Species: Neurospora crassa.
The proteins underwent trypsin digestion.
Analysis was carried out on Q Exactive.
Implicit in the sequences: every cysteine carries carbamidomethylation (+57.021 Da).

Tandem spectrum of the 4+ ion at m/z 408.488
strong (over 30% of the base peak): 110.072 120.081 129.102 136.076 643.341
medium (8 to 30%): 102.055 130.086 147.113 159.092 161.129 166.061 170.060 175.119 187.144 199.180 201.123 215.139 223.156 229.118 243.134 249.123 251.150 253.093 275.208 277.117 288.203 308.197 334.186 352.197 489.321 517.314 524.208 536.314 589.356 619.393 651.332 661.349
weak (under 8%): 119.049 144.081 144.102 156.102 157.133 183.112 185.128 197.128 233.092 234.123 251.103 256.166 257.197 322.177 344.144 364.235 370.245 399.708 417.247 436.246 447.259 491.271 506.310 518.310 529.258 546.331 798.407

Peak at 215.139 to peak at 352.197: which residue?
Peak-to-peak difference 137.058; matches histidine (H), residue mass 137.059.

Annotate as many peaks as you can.
y1 at 147.113 | y2 at 275.208 | y4 at 447.259 | y5 at 546.331 | y6 at 661.349 | y7 at 798.407 | y7^2+ at 399.708 | b2 at 215.139 | b3 at 352.197 | b5 at 536.314 | y1-H2O at 129.102 | y1-NH3 at 130.086 | y2-H2O at 257.197 | y6-H2O at 643.341 | y6-H2O^2+ at 322.177 | b2-H2O at 197.128 | b3-H2O at 334.186 | b5-H2O at 518.310 | a2 at 187.144 | int(LAA) at 256.166 | int(IHL) at 364.235 | imm. H at 110.072

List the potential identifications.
{"TIHLAALLHDVGDKK": "99%"}

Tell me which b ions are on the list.
b2, b3 and b5.

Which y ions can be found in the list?
y1, y2, y4, y5, y6 and y7.

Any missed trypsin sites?
Total missed: 1 (after K14).

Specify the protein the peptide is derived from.
HD domain-containing protein (NCU01340, Q1K7T6), residues 57 to 71.